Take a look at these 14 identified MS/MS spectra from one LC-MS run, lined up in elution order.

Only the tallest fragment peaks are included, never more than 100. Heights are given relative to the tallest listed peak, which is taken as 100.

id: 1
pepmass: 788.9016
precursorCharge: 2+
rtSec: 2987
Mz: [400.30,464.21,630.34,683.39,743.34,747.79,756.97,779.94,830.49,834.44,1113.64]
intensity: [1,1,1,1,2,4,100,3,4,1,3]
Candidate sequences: {"(+229.16)-AGGSQLSPGEAM(+15.99)AR": "90%"}
Fragment ions:
464.21 y4
834.44 y8
630.34 b5
743.34 b6
830.49 b7
1113.64 b10
779.94 precursor-H2O++

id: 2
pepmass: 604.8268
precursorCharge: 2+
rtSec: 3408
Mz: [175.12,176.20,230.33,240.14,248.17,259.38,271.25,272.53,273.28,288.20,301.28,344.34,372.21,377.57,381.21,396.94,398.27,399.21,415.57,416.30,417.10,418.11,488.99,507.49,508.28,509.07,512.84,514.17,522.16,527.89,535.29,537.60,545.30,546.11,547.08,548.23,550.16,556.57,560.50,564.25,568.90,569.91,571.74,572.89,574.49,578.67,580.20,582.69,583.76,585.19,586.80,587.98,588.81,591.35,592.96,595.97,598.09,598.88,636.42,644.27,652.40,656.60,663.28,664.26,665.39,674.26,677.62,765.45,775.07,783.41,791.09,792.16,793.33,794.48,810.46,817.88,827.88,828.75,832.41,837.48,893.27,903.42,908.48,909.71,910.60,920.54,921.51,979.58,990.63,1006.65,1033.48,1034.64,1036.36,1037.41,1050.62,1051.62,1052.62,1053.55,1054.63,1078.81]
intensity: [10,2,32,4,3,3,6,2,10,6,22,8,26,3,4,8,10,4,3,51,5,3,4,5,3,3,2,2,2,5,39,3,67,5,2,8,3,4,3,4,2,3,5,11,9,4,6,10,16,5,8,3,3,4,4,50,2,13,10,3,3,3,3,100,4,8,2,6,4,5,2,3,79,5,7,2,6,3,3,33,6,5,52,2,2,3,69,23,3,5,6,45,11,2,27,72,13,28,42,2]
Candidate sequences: {"(+229.16)-AAYEEQLR": "99%"}
Fragment ions:
175.12 y1
288.20 y2
416.30 y3
545.30 y4
837.48 y6
908.48 y7
301.28 b1
372.21 b2
535.29 b3
664.26 b4
793.33 b5
921.51 b6
1034.64 b7
398.27 y3-H2O
903.42 b6-H2O
344.34 a2
636.42 a4
765.45 a5
273.28 a1 or y4++
595.97 precursor-H2O++
546.11 y4 isotope
665.39 b4 isotope
794.48 b5 isotope

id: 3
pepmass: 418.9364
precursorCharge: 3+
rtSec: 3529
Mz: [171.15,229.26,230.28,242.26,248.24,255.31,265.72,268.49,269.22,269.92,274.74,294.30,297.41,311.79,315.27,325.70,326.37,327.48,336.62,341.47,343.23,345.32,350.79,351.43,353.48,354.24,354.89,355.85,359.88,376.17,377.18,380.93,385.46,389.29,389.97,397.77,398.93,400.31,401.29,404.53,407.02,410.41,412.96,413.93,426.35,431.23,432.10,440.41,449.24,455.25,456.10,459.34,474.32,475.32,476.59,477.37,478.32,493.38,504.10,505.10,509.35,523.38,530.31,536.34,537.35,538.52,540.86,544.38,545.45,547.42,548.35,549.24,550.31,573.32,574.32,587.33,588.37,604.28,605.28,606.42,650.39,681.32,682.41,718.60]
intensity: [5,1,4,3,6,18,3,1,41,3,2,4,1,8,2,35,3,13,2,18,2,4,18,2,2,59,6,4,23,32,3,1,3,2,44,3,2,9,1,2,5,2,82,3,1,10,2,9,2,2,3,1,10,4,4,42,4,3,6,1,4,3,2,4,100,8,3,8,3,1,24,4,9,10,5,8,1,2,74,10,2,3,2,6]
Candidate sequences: {"(+229.16)-LGHLGATK(+229.16)": "99%"}
Fragment ions:
376.17 y1
477.37 y2
548.35 y3
605.28 y4
359.88 y5++
343.23 b1
400.31 b2
537.35 b3
269.22 b3++
650.39 b4
325.70 b4++
354.24 b5++
389.97 b6++
440.41 b7++
530.31 y3-H2O
350.79 y5-H2O++
431.23 b7-H2O++
315.27 a1
509.35 a3
412.96 precursor-H2O+++
377.18 y1 isotope
401.29 b2 isotope
478.32 y2 isotope
538.52 b3 isotope
549.24 y3 isotope
606.42 y4 isotope

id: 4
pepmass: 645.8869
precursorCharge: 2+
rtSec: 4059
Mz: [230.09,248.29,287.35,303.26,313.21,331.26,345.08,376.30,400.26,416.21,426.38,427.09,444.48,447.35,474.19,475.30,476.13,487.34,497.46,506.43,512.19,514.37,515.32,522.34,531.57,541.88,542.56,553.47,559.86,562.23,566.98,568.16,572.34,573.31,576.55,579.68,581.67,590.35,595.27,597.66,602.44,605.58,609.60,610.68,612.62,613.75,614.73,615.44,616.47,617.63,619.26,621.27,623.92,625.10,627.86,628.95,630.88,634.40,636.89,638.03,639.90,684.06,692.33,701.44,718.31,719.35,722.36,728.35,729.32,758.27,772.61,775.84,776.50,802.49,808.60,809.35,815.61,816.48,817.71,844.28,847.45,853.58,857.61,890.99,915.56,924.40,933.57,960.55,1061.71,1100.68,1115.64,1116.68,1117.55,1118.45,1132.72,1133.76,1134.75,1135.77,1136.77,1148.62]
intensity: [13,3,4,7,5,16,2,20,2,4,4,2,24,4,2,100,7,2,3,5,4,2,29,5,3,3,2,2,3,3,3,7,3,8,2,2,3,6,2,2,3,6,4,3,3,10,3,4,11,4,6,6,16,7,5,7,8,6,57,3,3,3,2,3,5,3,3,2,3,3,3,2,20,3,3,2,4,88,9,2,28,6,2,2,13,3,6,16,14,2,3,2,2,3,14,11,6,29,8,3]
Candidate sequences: {"(+229.16)-TLAEGDVK(+229.16)": "95%"}
Fragment ions:
376.30 y1
475.30 y2
590.35 y3
776.50 y5
847.45 y6
960.55 y7
331.26 b1
444.48 b2
515.32 b3
701.44 b5
816.48 b6
915.56 b7
573.31 y3-NH3
426.38 b2-H2O
497.46 b3-H2O
303.26 a1
487.34 a3
616.47 a4
636.89 precursor-H2O++
476.13 y2 isotope

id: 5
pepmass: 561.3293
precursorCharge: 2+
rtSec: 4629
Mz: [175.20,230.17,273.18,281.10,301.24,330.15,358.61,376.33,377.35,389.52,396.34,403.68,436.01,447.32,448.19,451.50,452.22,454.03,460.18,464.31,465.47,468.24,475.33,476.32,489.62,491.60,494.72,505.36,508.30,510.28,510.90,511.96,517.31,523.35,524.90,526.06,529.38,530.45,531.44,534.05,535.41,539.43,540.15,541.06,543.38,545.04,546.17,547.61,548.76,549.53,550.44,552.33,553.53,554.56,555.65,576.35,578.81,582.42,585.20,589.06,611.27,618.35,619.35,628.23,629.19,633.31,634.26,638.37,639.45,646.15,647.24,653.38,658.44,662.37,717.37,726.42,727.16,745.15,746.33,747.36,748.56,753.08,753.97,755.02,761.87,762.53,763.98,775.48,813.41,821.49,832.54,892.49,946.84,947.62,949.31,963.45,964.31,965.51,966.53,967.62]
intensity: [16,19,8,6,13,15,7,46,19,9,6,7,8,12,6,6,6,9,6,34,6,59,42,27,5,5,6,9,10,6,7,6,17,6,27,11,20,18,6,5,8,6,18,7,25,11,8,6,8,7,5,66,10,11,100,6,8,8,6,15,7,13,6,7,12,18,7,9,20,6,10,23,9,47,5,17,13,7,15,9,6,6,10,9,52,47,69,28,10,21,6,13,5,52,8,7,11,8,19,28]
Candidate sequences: {"(+229.16)-AYVVIGDR": "95%"}
Fragment ions:
175.20 y1
658.44 y6
821.49 y7
301.24 b1
464.31 b2
662.37 b4
775.48 b5
832.54 b6
947.62 b7
330.15 y3-NH3
535.41 a3
552.33 precursor-H2O++
465.47 b2 isotope

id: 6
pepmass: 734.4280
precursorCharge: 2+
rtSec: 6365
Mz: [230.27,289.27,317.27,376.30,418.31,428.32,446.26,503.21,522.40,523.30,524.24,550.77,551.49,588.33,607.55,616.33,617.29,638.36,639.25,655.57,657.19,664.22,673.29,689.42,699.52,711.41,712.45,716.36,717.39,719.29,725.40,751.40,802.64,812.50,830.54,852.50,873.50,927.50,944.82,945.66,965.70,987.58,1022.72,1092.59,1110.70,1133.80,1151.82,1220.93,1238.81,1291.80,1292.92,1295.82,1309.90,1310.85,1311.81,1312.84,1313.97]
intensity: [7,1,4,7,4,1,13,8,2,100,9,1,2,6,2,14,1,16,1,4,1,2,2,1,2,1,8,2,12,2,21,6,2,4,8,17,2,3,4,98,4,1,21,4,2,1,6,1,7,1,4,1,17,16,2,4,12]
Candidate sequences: {"(+229.16)-SEGLTIDFK(+229.16)": "99%"}
Fragment ions:
376.30 y1
523.30 y2
638.36 y3
751.40 y4
852.50 y5
965.70 y6
1022.72 y7
317.27 b1
446.26 b2
503.21 b3
616.33 b4
717.39 b5
830.54 b6
945.66 b7
1092.59 b8
699.52 b5-H2O
812.50 b6-H2O
927.50 b7-H2O
418.31 a2
588.33 a4
725.40 precursor-H2O++
524.24 y2 isotope
617.29 b4 isotope
639.25 y3 isotope

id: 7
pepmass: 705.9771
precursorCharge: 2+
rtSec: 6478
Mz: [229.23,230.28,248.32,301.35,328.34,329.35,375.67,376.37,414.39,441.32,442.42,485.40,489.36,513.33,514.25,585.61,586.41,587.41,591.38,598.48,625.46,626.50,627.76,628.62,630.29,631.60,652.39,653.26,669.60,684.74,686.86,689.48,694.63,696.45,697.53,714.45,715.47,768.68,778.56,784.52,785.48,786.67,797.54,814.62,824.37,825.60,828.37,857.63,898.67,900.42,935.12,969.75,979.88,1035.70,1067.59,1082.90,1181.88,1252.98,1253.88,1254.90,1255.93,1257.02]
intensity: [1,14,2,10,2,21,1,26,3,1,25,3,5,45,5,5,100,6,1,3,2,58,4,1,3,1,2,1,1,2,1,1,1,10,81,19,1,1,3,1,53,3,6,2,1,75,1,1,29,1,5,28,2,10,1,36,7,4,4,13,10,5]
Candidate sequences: {"(+229.16)-VLAIAQPIK(+229.16)": "99%"}
Fragment ions:
376.37 y1
489.36 y2
586.41 y3
714.45 y4
785.48 y5
898.67 y6
969.75 y7
1082.90 y8
329.35 b1
442.42 b2
513.33 b3
626.50 b4
825.60 b6
1035.70 b8
301.35 a1
414.39 a2
598.48 a4
797.54 a6
514.25 b3 isotope
587.41 y3 isotope
715.47 y4 isotope
786.67 y5 isotope

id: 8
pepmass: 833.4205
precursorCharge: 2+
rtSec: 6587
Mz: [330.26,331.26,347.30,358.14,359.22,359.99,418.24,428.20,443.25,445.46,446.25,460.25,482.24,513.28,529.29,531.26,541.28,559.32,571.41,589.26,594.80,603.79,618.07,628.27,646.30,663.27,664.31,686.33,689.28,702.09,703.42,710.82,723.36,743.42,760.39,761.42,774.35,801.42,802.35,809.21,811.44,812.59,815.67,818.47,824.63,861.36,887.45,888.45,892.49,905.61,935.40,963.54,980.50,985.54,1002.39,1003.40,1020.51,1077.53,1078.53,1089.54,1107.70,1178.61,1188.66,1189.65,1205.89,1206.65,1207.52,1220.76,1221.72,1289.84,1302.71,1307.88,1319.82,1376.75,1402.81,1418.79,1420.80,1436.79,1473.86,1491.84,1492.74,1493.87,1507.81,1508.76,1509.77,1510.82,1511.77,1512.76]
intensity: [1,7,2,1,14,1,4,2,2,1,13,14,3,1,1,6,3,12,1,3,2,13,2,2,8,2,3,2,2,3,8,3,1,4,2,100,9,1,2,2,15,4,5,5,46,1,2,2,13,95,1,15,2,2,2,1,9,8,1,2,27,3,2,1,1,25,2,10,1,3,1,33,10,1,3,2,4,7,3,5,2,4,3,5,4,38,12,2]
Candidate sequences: {"(+229.16)-ESLSDMANELTAR": "99%"}
Fragment ions:
460.25 y4
589.26 y5
703.42 y6
774.35 y7
905.61 y8
1020.51 y9
1107.70 y10
1220.76 y11
1307.88 y12
359.22 b1
446.25 b2
559.32 b3
646.30 b4
761.42 b5
892.49 b6
963.54 b7
1077.53 b8
1206.65 b9
1319.82 b10
1420.80 b11
1491.84 b12
686.33 y6-NH3
1289.84 y12-H2O
428.20 b2-H2O
541.28 b3-H2O
743.42 b5-H2O
1402.81 b11-H2O
1473.86 b12-H2O
331.26 a1
418.24 a2
531.26 a3
1178.61 a9
824.63 precursor-H2O++
1078.53 b8 isotope
1207.52 b9 isotope
1221.72 y11 isotope
1492.74 b12 isotope

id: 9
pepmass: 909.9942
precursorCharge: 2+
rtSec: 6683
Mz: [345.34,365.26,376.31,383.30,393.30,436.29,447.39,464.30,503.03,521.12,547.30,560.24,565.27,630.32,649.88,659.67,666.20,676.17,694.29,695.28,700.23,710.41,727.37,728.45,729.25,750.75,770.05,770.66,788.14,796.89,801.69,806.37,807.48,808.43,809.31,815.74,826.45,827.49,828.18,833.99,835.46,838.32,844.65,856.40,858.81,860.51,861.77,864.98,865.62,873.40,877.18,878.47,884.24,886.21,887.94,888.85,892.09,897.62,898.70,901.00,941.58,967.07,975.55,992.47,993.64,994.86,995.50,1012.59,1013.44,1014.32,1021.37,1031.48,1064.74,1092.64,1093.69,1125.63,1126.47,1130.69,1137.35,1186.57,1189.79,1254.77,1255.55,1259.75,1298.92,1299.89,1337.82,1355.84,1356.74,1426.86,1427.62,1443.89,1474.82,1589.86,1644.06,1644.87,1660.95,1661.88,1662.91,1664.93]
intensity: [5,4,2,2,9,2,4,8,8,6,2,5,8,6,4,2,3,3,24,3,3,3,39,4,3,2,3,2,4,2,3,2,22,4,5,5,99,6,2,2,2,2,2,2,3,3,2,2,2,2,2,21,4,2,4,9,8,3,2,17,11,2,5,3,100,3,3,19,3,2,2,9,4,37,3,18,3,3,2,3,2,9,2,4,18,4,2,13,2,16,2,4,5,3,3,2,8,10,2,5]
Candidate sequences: {"(+229.16)-YATELADVPGVEAVR": "99%"}
Fragment ions:
345.34 y3
630.32 y6
727.37 y7
826.45 y8
941.58 y9
1012.59 y10
1125.63 y11
1254.77 y12
1355.84 y13
1426.86 y14
393.30 b1
464.30 b2
565.27 b3
694.29 b4
807.48 b5
878.47 b6
993.64 b7
1092.64 b8
1189.79 b9
1474.82 b12
710.41 y7-NH3
995.50 y10-NH3
1337.82 y13-H2O
547.30 b3-H2O
860.51 b6-H2O
975.55 b7-H2O
365.26 a1
436.29 a2
901.00 precursor-H2O++
695.28 b4 isotope
728.45 y7 isotope
827.49 y8 isotope
1013.44 y10 isotope
1093.69 b8 isotope
1126.47 y11 isotope
1356.74 y13 isotope

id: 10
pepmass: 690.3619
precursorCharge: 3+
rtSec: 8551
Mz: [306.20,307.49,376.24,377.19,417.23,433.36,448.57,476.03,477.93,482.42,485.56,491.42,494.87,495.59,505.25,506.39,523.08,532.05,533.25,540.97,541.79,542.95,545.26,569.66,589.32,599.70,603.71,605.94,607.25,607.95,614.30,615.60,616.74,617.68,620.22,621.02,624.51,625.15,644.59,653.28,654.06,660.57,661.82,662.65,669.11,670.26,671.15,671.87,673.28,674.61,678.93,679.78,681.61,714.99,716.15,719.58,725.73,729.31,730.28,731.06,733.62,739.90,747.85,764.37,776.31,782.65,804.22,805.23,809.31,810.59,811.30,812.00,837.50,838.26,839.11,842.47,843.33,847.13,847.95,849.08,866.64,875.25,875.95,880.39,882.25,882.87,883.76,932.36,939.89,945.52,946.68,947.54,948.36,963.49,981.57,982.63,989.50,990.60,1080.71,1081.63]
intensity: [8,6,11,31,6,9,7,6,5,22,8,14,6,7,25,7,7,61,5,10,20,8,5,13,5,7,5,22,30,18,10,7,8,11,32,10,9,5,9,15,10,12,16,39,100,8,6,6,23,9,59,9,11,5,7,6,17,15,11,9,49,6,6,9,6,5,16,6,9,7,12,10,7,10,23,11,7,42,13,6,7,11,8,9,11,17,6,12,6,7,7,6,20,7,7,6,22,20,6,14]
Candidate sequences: {"(+229.16)-FVGFEATVGQALDGAAMR": "99%"}
Fragment ions:
306.20 y2
505.25 y5
620.22 y6
932.36 y9
989.50 y10
880.39 b6
981.57 b7
1080.71 b8
669.11 b11++
963.49 b7-H2O
624.51 b10-H2O++
377.19 y3 or b1
847.13 b15++ or y17++
506.39 y5 isotope
621.02 y6 isotope

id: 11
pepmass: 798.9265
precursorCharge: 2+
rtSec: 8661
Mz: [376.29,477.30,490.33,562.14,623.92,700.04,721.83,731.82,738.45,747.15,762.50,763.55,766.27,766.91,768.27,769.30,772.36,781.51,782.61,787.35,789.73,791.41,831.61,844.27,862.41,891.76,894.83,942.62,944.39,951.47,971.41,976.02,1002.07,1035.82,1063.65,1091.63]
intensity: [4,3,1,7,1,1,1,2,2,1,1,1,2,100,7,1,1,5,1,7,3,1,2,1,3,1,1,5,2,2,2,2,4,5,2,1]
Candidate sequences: {"(+229.16)-GC(+57.02)DVLGLFM(+15.99)ALR": "90%"}
Fragment ions:
766.91 y6
1035.82 y9
562.14 b3

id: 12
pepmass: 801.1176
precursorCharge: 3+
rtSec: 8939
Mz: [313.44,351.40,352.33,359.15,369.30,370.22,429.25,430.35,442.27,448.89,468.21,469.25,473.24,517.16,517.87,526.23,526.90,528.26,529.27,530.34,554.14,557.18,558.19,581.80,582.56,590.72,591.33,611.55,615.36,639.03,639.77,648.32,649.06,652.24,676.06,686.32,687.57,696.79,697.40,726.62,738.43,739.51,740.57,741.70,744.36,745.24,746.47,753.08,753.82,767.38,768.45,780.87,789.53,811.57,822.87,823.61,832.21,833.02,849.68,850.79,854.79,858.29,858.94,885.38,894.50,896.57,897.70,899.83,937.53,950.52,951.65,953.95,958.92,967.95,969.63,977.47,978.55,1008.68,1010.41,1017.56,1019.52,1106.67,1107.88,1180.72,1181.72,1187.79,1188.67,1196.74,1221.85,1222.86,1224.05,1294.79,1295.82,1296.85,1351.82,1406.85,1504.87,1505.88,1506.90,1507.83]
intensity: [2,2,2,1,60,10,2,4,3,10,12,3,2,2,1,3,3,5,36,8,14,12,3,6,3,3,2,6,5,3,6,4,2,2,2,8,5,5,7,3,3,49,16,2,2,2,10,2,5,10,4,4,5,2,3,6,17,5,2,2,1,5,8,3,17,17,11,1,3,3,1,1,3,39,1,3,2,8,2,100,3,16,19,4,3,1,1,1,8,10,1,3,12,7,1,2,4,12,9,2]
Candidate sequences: {"(+229.16)-EAVPLPNTEDPLPIAFVPPR": "99%"}
Fragment ions:
369.30 y3
468.21 y4
615.36 y5
686.32 y6
896.57 y8
448.89 y8++
1106.67 y10
554.14 y10++
1221.85 y11
611.55 y11++
726.62 y13++
832.21 y15++
430.35 b2
529.27 b3
739.51 b5
950.52 b7
1180.72 b9
1295.82 b10
648.32 b10++
1505.88 b12
967.95 b16++
1017.56 b17++
370.22 y3 isotope
469.25 y4 isotope
530.34 b3 isotope
740.57 b5 isotope
897.70 y8 isotope
951.65 b7 isotope
1181.72 b9 isotope
1296.85 b10 isotope
1506.90 b12 isotope

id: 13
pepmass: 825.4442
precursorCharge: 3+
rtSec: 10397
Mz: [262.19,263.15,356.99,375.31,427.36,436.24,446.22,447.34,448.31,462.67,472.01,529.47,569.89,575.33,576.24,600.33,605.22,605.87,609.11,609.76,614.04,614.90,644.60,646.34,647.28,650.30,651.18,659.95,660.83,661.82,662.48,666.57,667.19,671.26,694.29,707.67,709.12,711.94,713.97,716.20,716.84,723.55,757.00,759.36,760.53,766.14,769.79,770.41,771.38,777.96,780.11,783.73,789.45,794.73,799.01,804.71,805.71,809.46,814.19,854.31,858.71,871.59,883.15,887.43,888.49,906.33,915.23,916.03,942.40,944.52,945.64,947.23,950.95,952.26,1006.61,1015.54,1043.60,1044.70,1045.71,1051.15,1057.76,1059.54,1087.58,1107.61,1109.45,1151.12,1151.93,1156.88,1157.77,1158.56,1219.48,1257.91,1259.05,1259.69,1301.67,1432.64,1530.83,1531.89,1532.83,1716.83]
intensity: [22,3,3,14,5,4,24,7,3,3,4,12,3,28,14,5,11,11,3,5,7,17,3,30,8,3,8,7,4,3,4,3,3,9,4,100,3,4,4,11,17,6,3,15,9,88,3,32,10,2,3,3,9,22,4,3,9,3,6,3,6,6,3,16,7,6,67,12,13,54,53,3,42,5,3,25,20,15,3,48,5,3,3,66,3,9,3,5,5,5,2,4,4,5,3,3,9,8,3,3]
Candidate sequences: {"(+229.16)-ADLAAVTADC(+57.02)TLVGQLAEALSR": "99%"}
Fragment ions:
262.19 y2
375.31 y3
446.22 y4
575.33 y5
646.34 y6
759.36 y7
887.43 y8
944.52 y9
1043.60 y10
1087.58 y21++
600.33 b4
671.26 b5
770.41 b6
871.59 b7
942.40 b8
1057.76 b9
659.95 b11++
716.84 b12++
1530.83 b13
766.14 b13++
794.73 b14++
915.23 b16++
950.95 b17++
707.67 b12-H2O++
529.47 b3 or b9++
447.34 y4 isotope
576.24 y5 isotope
647.28 y6 isotope
760.53 y7 isotope
771.38 b6 isotope
888.49 y8 isotope
1044.70 y10 isotope
1531.89 b13 isotope

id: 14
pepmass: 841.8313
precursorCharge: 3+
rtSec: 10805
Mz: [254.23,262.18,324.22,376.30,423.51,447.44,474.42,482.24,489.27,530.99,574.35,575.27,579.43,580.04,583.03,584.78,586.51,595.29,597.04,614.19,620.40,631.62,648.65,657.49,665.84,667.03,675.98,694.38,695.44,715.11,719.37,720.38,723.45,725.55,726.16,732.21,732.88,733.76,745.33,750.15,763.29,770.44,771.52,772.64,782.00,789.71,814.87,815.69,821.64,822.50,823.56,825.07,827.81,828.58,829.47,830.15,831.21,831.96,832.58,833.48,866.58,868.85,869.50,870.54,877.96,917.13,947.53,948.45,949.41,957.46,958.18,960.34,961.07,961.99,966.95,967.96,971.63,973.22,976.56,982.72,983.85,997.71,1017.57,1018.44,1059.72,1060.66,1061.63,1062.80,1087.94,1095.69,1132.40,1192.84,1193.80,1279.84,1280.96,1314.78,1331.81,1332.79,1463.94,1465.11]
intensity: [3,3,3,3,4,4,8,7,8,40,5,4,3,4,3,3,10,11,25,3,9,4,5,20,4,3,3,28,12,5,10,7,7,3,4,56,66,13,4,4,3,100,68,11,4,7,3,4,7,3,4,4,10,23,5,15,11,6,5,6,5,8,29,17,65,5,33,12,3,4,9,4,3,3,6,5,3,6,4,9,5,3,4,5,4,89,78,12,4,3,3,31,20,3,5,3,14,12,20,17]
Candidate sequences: {"(+229.16)-AFTAVLDIPSSPLLVPALGGLSR": "99%"}
Fragment ions:
262.18 y2
489.27 y5
770.44 y8
869.50 y9
982.72 y10
1095.69 y11
1192.84 y12
597.04 y12++
1279.84 y13
1463.94 y15
732.88 y15++
620.40 b4
719.37 b5
832.58 b6
947.53 b7
1060.66 b8
530.99 b8++
1331.81 b11
877.96 b15++
657.49 b11-H2O++
870.54 y9 isotope
948.45 b7 isotope
983.85 y10 isotope
1193.80 y12 isotope
1332.79 b11 isotope
1465.11 y15 isotope

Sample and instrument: Organism(s): Paratrimastix pyriformis. Sample conditions: material: cells; tmt channels: differential centrifugation subcellular fractions (LOPIT). Proteins were cut into peptides with trypsin. Instrument: Orbitrap Fusion; fragmentation: CID. Fragments were measured at unit resolution, so match them within 0.5 m/z.